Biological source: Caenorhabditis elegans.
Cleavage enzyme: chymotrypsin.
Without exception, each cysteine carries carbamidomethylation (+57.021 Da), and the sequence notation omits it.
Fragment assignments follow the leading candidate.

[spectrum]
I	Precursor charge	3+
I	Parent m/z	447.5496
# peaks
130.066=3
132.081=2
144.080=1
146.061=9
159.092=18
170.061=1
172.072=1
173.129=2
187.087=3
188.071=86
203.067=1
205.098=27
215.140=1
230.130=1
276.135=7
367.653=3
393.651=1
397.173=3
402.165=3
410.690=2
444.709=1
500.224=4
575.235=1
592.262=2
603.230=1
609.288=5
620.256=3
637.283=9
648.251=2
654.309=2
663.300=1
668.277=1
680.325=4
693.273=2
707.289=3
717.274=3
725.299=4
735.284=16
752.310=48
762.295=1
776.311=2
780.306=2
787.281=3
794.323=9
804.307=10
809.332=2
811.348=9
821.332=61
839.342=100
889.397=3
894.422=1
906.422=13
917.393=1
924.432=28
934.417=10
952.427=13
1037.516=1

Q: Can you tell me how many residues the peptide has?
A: 12 residues.

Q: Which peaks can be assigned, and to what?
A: {"205.098": "y1", "276.135": "y2", "172.072": "b2", "500.224": "b5", "637.283": "b6", "752.310": "b7", "839.342": "b8", "952.427": "b9", "187.087": "y1-H2O", "620.256": "b6-NH3", "735.284": "b7-NH3", "367.653": "b7-H2O(2+)", "821.332": "b8-H2O", "934.417": "b9-H2O", "609.288": "a6", "811.348": "a8", "924.432": "a9", "203.067": "internal DS", "159.092": "immonium W"}

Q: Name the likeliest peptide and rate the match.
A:
1) NGGRDHDSIIAW 99%

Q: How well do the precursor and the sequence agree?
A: By calculation the m/z is 447.5496, which means an error of 0.0 ppm.